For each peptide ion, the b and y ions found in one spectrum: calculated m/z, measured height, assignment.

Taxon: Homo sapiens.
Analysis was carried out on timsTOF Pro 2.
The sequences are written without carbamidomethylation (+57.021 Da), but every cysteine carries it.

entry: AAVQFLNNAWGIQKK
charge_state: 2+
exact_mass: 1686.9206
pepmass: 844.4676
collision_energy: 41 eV
mz_array: [242.150, 275.208, 370.208, 403.266, 516.350, 517.277, 573.372, 630.361, 744.404, 759.451, 830.488, 858.447, 929.484, 944.531, 1058.574, 1171.658, 1172.585, 1318.727, 1446.785, 1541.822]
intensity_array: [72.2, 95.8, 81.9, 86.1, 47.2, 87.5, 95.8, 100.0, 31.9, 98.6, 13.9, 13.9, 31.9, 65.3, 97.2, 59.7, 16.7, 63.9, 13.9, 13.9]
annotation: ["b3", "y2", "b4", "y3", "y4", "b5", "y5", "b6", "b7", "y6", "y7", "b8", "b9", "y8", "y9", "y10", "b11", "y11", "y12", "b14"]

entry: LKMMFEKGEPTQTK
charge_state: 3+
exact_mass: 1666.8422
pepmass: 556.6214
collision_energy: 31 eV
mz_array: [248.160, 376.219, 477.267, 574.320, 582.798, 648.319, 651.336, 703.362, 713.839, 760.384, 761.376, 777.886, 888.479, 1017.521, 1164.589, 1295.630]
intensity_array: [19.0, 60.4, 100.0, 86.2, 60.4, 48.3, 84.5, 43.1, 44.8, 56.9, 58.6, 51.7, 37.9, 17.2, 50.0, 63.8]
annotation: ["y2", "y3", "y4", "y5", "y10²⁺", "y11²⁺", "b5", "y6", "y12²⁺", "y7", "b13²⁺", "y13²⁺", "y8", "y9", "y10", "y11"]

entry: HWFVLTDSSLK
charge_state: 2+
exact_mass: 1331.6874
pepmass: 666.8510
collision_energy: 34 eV
mz_array: [260.197, 324.146, 347.229, 434.261, 471.214, 549.288, 570.282, 650.336, 683.366, 763.420, 862.488, 899.441, 986.473, 1009.556, 1073.505, 1195.636]
intensity_array: [40.3, 100.0, 42.8, 89.6, 36.4, 92.2, 89.6, 67.5, 31.2, 49.3, 90.9, 74.0, 14.3, 31.2, 14.3, 50.6]
annotation: ["y2", "b2", "y3", "y4", "b3", "y5", "b4", "y6", "b5", "y7", "y8", "b7", "b8", "y9", "b9", "y10"]

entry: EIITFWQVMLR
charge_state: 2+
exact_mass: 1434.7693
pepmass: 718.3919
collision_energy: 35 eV
mz_array: [243.134, 419.243, 457.266, 518.312, 646.370, 832.450, 979.518, 1017.540, 1080.566, 1193.650]
intensity_array: [86.5, 51.9, 63.5, 100.0, 50.0, 57.7, 42.3, 48.1, 21.2, 51.9]
annotation: ["b2", "y3", "b4", "y4", "y5", "y6", "y7", "b8", "y8", "y9"]

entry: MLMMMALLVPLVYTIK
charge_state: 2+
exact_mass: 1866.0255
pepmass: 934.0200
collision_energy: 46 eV
mz_array: [361.245, 376.172, 524.308, 932.582, 1360.827]
intensity_array: [100.0, 19.6, 50.0, 58.9, 21.4]
annotation: ["y3", "b3", "y4", "y8", "y12"]

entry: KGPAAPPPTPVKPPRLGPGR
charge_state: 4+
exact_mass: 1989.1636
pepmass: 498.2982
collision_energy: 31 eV
mz_array: [261.655, 354.214, 386.215, 425.251, 425.256, 489.304, 522.303, 538.838, 587.364, 619.356, 637.888, 655.400, 817.457, 831.496, 977.600, 1173.721]
intensity_array: [34.2, 44.1, 19.1, 100.0, 57.9, 30.3, 52.6, 7.2, 36.2, 33.5, 8.6, 25.7, 7.2, 13.8, 7.2, 29.6]
annotation: ["b6²⁺", "b4", "y4", "b5", "y8²⁺", "y9²⁺", "b6", "y10²⁺", "y11²⁺", "b7", "y12²⁺", "y6", "b9", "b17²⁺", "y9", "y11"]

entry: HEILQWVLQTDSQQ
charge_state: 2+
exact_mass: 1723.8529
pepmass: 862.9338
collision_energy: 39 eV
mz_array: [275.135, 362.167, 380.193, 477.194, 493.277, 578.242, 621.336, 706.300, 807.415, 819.384, 906.483, 918.453, 1019.567, 1104.532, 1147.626, 1232.591, 1248.674, 1363.700, 1450.733, 1578.791]
intensity_array: [32.6, 43.4, 79.8, 48.1, 27.1, 96.9, 100.0, 31.8, 57.4, 59.7, 76.0, 7.8, 39.5, 22.5, 34.1, 19.4, 8.5, 9.3, 8.5, 8.5]
annotation: ["y2", "y3", "b3", "y4", "b4", "y5", "b5", "y6", "b6", "y7", "b7", "y8", "b8", "y9", "b9", "y10", "b10", "b11", "b12", "b13"]

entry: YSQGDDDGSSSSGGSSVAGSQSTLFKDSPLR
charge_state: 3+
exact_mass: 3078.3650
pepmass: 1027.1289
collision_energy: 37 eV
mz_array: [379.161, 436.183, 472.288, 538.809, 582.325, 666.237, 718.381, 753.899, 781.263, 803.433, 846.949, 890.465, 918.976, 947.487, 1034.519, 1078.035, 1099.381, 1121.551, 1150.062, 1186.413, 1304.550, 1322.602, 1351.113, 1415.142, 1453.134]
intensity_array: [15.9, 43.5, 37.7, 17.4, 42.0, 39.1, 40.6, 92.8, 14.5, 31.9, 100.0, 14.5, 34.8, 59.4, 92.8, 36.2, 76.8, 81.2, 81.2, 37.7, 31.9, 31.9, 37.7, 15.9, 68.1]
annotation: ["b3", "b4", "y4", "y9²⁺", "y10²⁺", "b6", "y13²⁺", "y14²⁺", "b7", "y15²⁺", "y16²⁺", "y17²⁺", "y18²⁺", "y19²⁺", "y21²⁺", "y22²⁺", "b11", "y23²⁺", "y24²⁺", "b12", "b27²⁺", "y27²⁺", "y28²⁺", "y29²⁺", "b30²⁺"]

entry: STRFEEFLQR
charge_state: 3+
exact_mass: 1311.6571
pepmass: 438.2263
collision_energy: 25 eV
mz_array: [282.169, 303.178, 345.188, 416.262, 492.257, 562.796, 563.330, 613.320, 621.299, 692.373, 750.342, 897.410, 968.484]
intensity_array: [75.7, 59.2, 26.2, 100.0, 45.6, 29.1, 20.4, 23.3, 79.6, 14.6, 65.0, 21.4, 9.7]
annotation: ["y4²⁺", "y2", "b3", "y3", "b4", "y8²⁺", "y4", "y9²⁺", "b5", "y5", "b6", "b7", "y7"]

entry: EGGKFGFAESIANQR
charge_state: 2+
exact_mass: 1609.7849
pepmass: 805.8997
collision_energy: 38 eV
mz_array: [372.188, 417.220, 488.258, 519.256, 576.278, 601.342, 688.374, 723.346, 794.383, 817.416, 888.453, 923.426, 1010.458, 1035.522, 1092.543, 1194.579, 1239.612]
intensity_array: [92.4, 15.1, 62.1, 100.0, 31.8, 84.9, 50.0, 34.8, 59.1, 16.7, 66.7, 69.7, 19.7, 40.9, 83.3, 16.7, 39.4]
annotation: ["b4", "y3", "y4", "b5", "b6", "y5", "y6", "b7", "b8", "y7", "y8", "b9", "b10", "y9", "y10", "b12", "y11"]